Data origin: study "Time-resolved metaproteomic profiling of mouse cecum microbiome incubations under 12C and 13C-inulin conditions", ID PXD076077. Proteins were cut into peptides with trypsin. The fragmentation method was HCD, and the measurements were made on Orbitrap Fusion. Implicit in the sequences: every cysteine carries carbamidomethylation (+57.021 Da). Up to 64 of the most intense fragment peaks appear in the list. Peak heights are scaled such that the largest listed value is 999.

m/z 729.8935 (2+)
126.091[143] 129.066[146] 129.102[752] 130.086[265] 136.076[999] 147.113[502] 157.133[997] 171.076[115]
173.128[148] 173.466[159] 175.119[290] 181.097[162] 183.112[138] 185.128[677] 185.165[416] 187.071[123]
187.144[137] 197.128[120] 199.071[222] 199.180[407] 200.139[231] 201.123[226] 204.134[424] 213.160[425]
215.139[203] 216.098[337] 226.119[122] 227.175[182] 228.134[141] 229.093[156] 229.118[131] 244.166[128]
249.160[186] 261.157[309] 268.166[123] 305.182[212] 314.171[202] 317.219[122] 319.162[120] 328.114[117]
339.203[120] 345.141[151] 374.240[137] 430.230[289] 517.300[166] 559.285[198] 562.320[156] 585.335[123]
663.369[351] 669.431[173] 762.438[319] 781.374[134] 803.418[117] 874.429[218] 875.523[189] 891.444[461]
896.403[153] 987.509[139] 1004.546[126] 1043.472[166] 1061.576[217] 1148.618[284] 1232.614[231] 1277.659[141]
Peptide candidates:
* LLNGGIGTTEENLK | 90%
Chemical formula: C62H107N17O23 | Intensity explained: 20% | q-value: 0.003 | Measured neutral mass: 1457.772 Da
Assignments: y1-H2O = 129.102, y1 = 147.113, y8 = 891.444, a2 = 199.180, y1-NH3 = 130.086, y12 = 1232.614, b2 = 227.175, y9-NH3 = 987.509, y3 = 374.240